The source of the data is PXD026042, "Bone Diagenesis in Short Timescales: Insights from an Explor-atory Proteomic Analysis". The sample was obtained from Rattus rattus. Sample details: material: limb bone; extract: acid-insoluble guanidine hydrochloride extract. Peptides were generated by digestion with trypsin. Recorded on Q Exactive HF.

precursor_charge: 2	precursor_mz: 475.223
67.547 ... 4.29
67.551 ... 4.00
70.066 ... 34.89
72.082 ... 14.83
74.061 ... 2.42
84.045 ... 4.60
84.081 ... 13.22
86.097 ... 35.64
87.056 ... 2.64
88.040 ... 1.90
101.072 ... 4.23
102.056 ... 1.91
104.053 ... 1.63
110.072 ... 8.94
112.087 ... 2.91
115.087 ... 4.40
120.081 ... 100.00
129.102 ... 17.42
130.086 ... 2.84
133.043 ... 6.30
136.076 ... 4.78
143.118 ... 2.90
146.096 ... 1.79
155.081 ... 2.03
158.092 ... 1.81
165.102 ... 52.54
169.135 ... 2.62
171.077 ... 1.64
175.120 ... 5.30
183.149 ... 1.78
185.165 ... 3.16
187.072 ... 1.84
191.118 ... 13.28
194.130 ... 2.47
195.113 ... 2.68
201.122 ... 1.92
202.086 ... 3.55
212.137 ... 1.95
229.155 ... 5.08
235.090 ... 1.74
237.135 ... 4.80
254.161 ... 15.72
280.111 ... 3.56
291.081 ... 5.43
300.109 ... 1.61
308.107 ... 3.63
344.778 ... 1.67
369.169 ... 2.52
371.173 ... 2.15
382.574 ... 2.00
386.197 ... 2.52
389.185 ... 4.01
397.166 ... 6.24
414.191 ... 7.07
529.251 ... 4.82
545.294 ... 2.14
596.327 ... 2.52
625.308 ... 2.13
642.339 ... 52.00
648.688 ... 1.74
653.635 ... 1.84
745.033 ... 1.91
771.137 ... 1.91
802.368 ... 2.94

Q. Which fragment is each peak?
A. 229.155 y2 +PI | 389.185 y3 +C(+57.02) | 545.294 y4 +R | 642.339 y5 +P | 802.368 y6 +C(+57.02) | 308.107 b2 +FC(+57.02) | 371.173 y3-H2O | 625.308 y5-NH3 | 280.111 a2 | 254.161 int PR | 414.191 int C(+57.02)PR | 70.066 imm P | 86.097 imm L/I | 112.087 imm R-NH3 | 120.081 imm F | 133.043 imm C(cam)

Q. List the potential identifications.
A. FC(+57.02)PRC(+57.02)PI
Assignment confidence: 98%
Not ruled out: nothing close

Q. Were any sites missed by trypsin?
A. Count: 1. Location: after R4.